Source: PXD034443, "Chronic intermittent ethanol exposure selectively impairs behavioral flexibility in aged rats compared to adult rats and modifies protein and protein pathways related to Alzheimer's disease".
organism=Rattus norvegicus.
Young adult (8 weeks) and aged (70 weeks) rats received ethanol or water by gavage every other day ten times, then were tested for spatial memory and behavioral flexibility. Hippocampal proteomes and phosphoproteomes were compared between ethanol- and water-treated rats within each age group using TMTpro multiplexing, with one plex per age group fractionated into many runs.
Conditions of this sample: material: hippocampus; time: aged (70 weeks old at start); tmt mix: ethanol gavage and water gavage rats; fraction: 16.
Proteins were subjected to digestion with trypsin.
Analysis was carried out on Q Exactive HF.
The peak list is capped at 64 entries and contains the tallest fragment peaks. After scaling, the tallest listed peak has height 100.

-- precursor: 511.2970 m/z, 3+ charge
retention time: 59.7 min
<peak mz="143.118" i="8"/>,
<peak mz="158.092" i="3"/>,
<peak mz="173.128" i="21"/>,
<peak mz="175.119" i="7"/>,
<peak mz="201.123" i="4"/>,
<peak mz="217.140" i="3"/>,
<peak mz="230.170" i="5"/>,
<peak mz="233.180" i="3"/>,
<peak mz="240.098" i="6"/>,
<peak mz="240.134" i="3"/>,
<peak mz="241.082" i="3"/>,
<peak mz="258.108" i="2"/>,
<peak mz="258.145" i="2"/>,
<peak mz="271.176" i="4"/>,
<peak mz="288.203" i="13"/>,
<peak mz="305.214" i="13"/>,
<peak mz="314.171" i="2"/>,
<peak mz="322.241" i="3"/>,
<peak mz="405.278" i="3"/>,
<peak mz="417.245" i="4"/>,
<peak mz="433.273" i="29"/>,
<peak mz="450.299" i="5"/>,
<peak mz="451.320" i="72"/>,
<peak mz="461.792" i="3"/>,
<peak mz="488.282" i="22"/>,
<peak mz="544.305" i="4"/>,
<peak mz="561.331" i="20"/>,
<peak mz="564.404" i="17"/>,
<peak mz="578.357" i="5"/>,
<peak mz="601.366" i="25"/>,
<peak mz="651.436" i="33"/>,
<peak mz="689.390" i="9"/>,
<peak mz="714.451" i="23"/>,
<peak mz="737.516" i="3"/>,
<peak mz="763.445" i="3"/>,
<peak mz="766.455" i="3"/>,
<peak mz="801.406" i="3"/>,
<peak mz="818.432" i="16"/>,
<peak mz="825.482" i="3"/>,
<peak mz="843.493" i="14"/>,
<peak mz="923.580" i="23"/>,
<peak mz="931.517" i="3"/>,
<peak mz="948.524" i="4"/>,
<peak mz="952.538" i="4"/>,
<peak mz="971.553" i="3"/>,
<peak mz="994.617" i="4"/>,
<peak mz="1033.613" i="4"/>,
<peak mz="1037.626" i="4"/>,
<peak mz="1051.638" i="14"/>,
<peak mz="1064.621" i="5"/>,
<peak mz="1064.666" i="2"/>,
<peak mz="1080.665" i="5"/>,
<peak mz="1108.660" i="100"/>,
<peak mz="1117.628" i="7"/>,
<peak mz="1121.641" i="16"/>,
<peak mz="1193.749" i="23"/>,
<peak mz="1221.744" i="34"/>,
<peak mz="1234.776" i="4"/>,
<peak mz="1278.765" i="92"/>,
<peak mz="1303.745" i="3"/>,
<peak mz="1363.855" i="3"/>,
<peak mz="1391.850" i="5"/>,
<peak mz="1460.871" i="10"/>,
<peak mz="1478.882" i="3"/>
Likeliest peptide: (+304.21)-QQQELIAELR
Probability correct: 0.99
Also possible: none
Modified residues: a TMTpro tag on the N-terminus | Elemental formula: C60[13C]7H115N17[15N]2O21 | Matched intensity: 28% | Cleavages seen: 9 of 9 | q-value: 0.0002 | Measured neutral mass: 1530.869 Da | Stretches of unproven order: none
What each peak is: 433.27 is b1, 601.37 is y5, 714.45 is y6, 488.28 is y4, 561.33 is b2, 818.43 is b4, 843.49 is y7, 288.20 is y2, 305.21 is tag ion, 689.39 is b3, 175.12 is y1, 544.31 is b2-NH3, 417.25 is y3, 271.18 is y2-NH3, 405.28 is a1, 825.48 is y7-H2O, 931.52 is b5, 801.41 is b4-NH3, 158.09 is y1-NH3, 971.55 is y8, 314.17 is int(IAE)